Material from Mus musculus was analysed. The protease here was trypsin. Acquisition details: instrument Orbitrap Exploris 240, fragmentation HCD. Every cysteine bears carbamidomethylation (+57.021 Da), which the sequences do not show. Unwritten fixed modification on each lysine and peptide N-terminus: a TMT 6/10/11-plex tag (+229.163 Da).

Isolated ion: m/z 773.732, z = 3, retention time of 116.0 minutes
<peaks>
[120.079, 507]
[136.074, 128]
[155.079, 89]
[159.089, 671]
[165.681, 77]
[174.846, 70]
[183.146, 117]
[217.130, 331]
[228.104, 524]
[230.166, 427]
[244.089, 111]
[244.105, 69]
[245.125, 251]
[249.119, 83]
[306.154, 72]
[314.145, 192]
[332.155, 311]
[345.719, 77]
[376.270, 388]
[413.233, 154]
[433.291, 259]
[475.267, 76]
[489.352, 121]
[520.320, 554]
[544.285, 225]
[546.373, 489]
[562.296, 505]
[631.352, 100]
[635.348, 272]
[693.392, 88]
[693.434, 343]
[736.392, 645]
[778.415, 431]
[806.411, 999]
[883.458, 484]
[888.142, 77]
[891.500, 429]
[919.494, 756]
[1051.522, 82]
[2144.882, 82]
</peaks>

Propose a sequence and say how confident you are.
TGSSPFLPFSWFTDSGK
Confidence in the match: near certain

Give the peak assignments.
376.270 = y1 | 433.291 = y2 | 520.320 = y3 | 635.348 = y4 | 736.392 = y5 | 883.458 = y6 | 475.267 = b3 | 562.296 = b4 | 806.411 = b6 | 919.494 = b7 | 1051.522 = y7-18 | 544.285 = b4-18 | 778.415 = a6 | 891.500 = a7 | 217.130 = PF-28 internal | 245.125 = PF internal | 249.119 = FT internal | 314.145 = SPF-18 internal | 332.155 = SPF internal | 120.079 = imm. F | 159.089 = imm. W | 230.166 = tag ion

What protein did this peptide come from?
Sterile alpha motif domain-containing protein 14 (Samd14, Q8K070), residues 230 to 246.

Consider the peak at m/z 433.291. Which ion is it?
m/z 433.291 represents y2, namely the last 2 residues (GK), charge 1+.